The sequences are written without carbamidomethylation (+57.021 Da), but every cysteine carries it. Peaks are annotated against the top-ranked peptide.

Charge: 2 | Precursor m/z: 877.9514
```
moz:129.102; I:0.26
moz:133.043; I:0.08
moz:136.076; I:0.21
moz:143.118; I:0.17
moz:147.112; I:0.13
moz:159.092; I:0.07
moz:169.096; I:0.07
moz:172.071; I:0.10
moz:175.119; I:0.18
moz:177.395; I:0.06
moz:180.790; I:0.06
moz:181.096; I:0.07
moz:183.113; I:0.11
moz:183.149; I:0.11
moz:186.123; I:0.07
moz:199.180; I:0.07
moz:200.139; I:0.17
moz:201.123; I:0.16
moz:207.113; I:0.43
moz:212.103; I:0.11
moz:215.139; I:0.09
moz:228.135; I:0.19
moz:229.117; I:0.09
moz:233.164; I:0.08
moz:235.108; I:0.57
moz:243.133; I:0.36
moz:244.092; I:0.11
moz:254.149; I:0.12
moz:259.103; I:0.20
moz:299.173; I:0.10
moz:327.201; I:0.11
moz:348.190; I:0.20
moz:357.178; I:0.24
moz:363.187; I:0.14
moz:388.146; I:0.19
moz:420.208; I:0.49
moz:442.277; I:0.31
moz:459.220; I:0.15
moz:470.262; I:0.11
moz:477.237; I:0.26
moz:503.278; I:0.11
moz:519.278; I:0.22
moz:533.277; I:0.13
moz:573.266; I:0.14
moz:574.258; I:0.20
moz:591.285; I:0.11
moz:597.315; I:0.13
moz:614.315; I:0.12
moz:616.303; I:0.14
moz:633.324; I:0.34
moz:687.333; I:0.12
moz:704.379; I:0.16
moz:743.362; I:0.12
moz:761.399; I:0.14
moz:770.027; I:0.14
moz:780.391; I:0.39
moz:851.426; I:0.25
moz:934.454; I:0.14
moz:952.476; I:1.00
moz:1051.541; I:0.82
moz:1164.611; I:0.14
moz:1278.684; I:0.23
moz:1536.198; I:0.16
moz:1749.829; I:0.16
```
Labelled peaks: 147.112 (y1 +K); 363.187 (y3 +SE); 420.208 (y4 +G); 519.278 (y5 +V); 633.324 (y6 +N); 780.391 (y7 +F); 851.426 (y8 +A); 952.476 (y9 +T); 1051.541 (y10 +V); 1164.611 (y11 +L); 1278.684 (y12 +N); 235.108 (b2 +SF); 348.190 (b3 +L); 477.237 (b4 +E); 591.285 (b5 +N); 129.102 (y1-H2O); 616.303 (y6-NH3); 934.454 (y9-H2O); 459.220 (b4-H2O); 573.266 (b5-H2O); 574.258 (b5-NH3); 687.333 (b6-NH3); 207.113 (a2); 183.113 (int. VT-H2O); 200.139 (int. NL-CO); 201.123 (int. VT); 215.139 (int. LE-CO); 228.135 (int. NL); 243.133 (int. LE); 244.092 (int. EN); 327.201 (int. NLV); 357.178 (int. LEN); 470.262 (int. LENL)
Putative peptide: SFLENLVTAFNVGSEK (confidence 99%)
Mods: none | Elemental formula: C79H123N19O26 | Theoretical neutral mass: 1753.8887 Da | Precursor mass error: -0.2 ppm | Intensity explained: 69% | Backbone bonds with an ion: 13 of 15 | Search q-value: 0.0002

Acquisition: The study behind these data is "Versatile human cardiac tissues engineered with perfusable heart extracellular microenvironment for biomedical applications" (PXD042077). The sample derives from Sus scrofa domesticus. The protein sample was treated with trypsin for digestion. Mass spectrometer: Q Exactive HF. Fragmentation method: HCD.